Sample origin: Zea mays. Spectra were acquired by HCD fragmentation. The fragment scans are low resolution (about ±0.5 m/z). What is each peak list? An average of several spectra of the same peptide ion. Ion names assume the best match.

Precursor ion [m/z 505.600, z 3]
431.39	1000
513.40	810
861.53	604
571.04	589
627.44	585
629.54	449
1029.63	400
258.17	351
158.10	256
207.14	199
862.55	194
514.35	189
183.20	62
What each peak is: 513.40: y5, 627.44: y6, 861.53: y8, 431.39: y8(2+), 1029.63: y10, 629.54: y12(2+), 258.17: b2, 158.10: y1-17, 571.04: y11-18(2+), 514.35: y5+i, 862.55: y8+i
Possible sequences:
- WAVEPAPHNPGAIR: 90%
Mods: none
Theoretical neutral mass: 1513.7790 Da
Explained intensity: 95%
Backbone bonds with an ion: 5 of 13
Order not fixed by the main ion series: W1-A2, V3-E4, P5-A6, P7-H8, P10-R14